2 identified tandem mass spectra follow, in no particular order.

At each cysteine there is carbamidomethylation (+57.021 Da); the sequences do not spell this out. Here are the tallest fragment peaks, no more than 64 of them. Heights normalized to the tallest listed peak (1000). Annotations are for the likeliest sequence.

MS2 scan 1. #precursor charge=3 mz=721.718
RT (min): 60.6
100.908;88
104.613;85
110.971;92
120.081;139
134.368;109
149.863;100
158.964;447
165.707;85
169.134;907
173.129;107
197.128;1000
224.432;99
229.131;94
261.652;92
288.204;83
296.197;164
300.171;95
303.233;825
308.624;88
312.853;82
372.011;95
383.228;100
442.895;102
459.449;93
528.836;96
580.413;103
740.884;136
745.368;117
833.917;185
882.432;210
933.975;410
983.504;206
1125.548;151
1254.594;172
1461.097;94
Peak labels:
- 745.368: y6+
- 882.432: y7+
- 1125.548: y10+
- 1254.594: y11+
- 740.884: y13++
- 833.917: y15++
- 933.975: y17++
- 983.504: y18++
- 197.128: b2+
- 296.197: b3+
- 383.228: b4+
- 169.134: a2+
- 120.081: imm F
Call: PVVSLADLLESGVHFGHQTR at M+1
Certainty: 0.90
Calculated mass: 2161.1280 Da | Protein match: Small ribosomal subunit protein uS2 (rpsB, P74071) | Protein positions: 2-21

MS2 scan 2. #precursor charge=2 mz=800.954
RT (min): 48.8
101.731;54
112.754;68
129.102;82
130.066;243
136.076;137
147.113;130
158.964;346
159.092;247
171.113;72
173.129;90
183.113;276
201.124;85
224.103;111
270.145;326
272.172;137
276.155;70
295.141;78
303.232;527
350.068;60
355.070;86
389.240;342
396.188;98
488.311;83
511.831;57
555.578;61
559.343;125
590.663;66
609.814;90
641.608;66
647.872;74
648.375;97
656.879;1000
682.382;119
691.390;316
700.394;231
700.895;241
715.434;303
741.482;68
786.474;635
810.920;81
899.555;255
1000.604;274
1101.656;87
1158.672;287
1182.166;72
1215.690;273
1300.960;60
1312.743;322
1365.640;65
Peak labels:
- 147.113: y1+
- 276.155: y2+
- 389.240: y3+
- 488.311: y4+
- 559.343: y5+
- 715.434: y7+
- 786.474: y8+
- 899.555: y9+
- 1000.604: y10+
- 1101.656: y11+
- 1158.672: y12+
- 1215.690: y13+
- 1312.743: y14+
- 656.879: y14++
- 700.394: y15++
- 201.124: b2+
- 129.102: y1-H2O+
- 647.872: y14-H2O++
- 691.390: y15-H2O++
- 183.113: b2-H2O+
- 270.145: b3-H2O+
- 173.129: a2+
- 171.113: internal VA
- 648.375: y14-H2O++ isotope
- 700.895: y15++ isotope
Call: VTSPGGTTIAGVAVLEK at M+1
Certainty: 0.99
Calculated mass: 1598.8879 Da | Protein match: Pyrroline-5-carboxylate reductase (proC, P74572) | Protein positions: 227-243

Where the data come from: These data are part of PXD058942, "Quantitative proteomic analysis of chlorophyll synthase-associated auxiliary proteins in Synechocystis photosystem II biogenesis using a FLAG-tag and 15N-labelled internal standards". Source organism: Synechocystis sp. PCC 6803. The sample: strain: FLAG-ChlG/ΔchlG/ΔhliC; genotype: FLAG-tagged ChlG, chlG deletion, hliC knockout; material: thylakoid membranes; treatment: high light (300 µmol photons m-2 s-1); time: 2 h high light; medium: BG11; extract: anti-FLAG pulldown of FLAG-ChlG complexes. Proteolysis: trypsin. These spectra were measured on Q Exactive HF.